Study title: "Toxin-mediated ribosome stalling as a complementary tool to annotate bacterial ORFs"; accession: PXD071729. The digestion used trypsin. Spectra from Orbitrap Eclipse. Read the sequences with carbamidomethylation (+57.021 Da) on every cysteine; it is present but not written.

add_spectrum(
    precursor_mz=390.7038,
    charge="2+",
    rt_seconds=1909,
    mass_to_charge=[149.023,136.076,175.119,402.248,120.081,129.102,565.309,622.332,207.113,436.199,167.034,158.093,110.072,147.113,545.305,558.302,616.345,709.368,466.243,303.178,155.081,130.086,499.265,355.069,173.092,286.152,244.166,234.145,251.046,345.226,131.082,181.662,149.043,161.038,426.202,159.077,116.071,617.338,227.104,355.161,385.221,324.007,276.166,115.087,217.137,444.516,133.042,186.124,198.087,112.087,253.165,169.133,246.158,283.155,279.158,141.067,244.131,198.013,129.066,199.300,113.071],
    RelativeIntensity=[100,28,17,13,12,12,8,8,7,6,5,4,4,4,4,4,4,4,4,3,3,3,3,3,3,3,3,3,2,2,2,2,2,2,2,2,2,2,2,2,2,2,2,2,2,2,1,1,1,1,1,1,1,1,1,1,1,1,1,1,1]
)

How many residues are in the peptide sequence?
Residue count: 8.

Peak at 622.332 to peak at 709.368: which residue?
The peaks are 87.036 apart, matching serine (S) with residue mass 87.032.

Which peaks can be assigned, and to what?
{"R-NH3 immonium": 112.087, "a2": 131.082, "Y immonium": 136.076, "b2-H2O": 141.067, "y1-NH3": 158.093, "b2": 159.077, "y1": 175.119, "b3-H2O": 198.087, "y5 2+": 283.155, "y3": 345.226, "y4-NH3": 385.221, "y4": 402.248, "y5": 565.309, "y6": 622.332, "y7": 709.368}

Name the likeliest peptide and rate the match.
ASGYGGIR
Estimated confidence: 99%